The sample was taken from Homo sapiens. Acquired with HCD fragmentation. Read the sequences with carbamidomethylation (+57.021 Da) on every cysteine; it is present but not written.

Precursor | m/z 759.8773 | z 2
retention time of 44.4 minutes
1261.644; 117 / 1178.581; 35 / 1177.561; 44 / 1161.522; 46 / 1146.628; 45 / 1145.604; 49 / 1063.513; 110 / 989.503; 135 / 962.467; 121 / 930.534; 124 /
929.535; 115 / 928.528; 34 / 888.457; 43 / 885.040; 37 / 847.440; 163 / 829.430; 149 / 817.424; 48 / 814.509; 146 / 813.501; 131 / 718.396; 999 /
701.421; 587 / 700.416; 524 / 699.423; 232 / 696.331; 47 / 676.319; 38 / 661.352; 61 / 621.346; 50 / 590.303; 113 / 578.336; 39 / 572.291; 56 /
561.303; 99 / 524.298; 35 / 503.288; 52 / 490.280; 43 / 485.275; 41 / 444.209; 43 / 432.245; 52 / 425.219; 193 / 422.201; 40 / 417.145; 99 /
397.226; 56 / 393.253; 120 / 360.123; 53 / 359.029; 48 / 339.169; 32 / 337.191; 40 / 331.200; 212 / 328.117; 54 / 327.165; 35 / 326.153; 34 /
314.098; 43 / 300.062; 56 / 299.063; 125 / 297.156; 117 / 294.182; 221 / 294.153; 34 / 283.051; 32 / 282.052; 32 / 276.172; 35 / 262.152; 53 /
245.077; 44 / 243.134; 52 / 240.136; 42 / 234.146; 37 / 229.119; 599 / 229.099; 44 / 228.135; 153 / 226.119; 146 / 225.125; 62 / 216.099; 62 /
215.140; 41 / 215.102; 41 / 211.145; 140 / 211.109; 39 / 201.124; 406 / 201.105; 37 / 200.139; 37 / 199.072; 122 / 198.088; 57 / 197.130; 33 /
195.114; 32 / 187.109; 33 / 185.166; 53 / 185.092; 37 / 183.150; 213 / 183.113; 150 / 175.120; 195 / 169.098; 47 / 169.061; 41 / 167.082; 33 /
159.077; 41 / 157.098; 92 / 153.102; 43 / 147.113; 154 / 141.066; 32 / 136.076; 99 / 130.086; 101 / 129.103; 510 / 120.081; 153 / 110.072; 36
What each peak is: y(1) +K at 147.113 | y(2) +F at 294.182 | y(3) +V at 393.253 | y(5) +PM at 621.346 | y(6) +P at 718.396 | y(7) +E at 847.440 | y(8) +D at 962.467 | y(9) +T at 1063.513 | y(10) +N at 1177.561 | b(2) +VE at 229.119 | y(1)-H2O at 129.103 | y(1)-NH3 at 130.086 | y(2)-H2O at 276.172 | y(7)-H2O at 829.430 | b(2)-H2O at 211.109 | a(2) at 201.124 | internal PPM at 326.153 | internal LNTD at 444.209 | internal PPMVF at 572.291 | Imm-F at 120.081
Candidate peptides:
1. VELNTDEPPMVFK	99%
Mods: none; Elemental formula: C68H107N15O22S; Monoisotopic mass: 1517.7436 Da; Precursor error: -2.3 ppm; Explained intensity: 38%; Bonds covered: 10 of 12; Protein: Ubiquitin carboxyl-terminal hydrolase 14 (USP14, P54578); Observed mass: 1517.740 Da